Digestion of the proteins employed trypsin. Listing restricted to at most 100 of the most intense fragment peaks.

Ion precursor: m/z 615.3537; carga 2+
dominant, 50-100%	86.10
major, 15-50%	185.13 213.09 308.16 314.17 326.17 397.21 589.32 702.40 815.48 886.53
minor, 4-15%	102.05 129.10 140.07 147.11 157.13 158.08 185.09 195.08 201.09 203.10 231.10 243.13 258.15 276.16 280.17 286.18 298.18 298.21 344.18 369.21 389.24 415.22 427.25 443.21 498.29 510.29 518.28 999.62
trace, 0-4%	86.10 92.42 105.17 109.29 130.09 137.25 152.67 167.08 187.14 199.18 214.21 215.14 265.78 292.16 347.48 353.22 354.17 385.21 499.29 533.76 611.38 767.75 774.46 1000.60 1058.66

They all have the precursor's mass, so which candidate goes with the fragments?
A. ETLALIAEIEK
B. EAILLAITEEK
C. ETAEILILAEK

Option: A; peptide: ETLALIAEIEK.

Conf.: near certain, 99%
Labelled peaks: immonium L/I (86.10) | a1 (102.05) | y1-H2O (129.10) | y1-NH3 (130.09) | y1 (147.11) | internal LA-CO (157.13) | internal LA (185.13) | internal TL-CO (187.14) | internal AE (201.09) | a2 (203.10) | b2-H2O (213.09) | internal TL (215.14) | b2 (231.10) | internal EI (243.13) | y2-H2O (258.15) | y2 (276.16) | internal TLA (286.18) | internal LAL (298.21) | internal IAE (314.17) | b3-H2O (326.17) | b3 (344.18) | y3 (389.24) | b4-H2O (397.21) | b4 (415.22) | internal LIAE (427.25) | internal AEIE (443.21) | b5-H2O (510.29) | y4 (518.28) | y5 (589.32) | y6 (702.40) | y7 (815.48) | y8 (886.53) | y9 (999.62)